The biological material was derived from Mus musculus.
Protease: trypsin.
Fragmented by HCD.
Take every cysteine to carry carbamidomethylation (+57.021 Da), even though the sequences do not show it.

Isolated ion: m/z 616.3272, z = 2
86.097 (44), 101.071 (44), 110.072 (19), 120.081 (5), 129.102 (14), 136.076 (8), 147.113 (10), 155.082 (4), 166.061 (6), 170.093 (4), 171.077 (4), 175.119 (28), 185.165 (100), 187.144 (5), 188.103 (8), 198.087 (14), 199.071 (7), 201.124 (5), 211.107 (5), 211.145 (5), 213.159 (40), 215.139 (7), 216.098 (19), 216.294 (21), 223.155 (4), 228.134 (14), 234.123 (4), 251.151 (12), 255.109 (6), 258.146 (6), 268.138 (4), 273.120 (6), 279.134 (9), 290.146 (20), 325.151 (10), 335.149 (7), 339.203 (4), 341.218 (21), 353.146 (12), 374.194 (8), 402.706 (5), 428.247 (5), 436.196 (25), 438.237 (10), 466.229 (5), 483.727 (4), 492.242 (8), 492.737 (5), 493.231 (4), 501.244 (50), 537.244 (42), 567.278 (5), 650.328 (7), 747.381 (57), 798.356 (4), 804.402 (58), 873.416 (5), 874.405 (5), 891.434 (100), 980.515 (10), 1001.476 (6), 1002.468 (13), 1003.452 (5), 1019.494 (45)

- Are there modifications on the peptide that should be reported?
  No, none to report.

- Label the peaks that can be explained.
  immonium L/I 86.097, immonium Q 101.071, internal GP 155.082, y1+ 175.119, a2+ 185.165, internal LT-CO 187.144, internal QS-CO 188.103, internal QS-H2O 198.087, internal PL 211.145, b2+ 213.159, internal LT 215.139, internal QS 216.098, internal VQ 228.134, internal QSG-H2O 255.109, internal QSG 273.120, y2+ 335.149, b3+ 341.218, y6++ 374.194, y7++ 402.706, b4+ 428.247, y3+ 436.196, y9-H2O++ 501.244, y4+ 537.244, y5+ 650.328, y6+ 747.381, y7+ 804.402, y8-H2O+ 873.416, y8-NH3+ 874.405, y8+ 891.434, y9-H2O+ 1001.476, y9-NH3+ 1002.468, y9+ 1019.494

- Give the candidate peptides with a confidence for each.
  LVQSGPLTTCR
Est. probability: 0.99
Competing matches: nothing close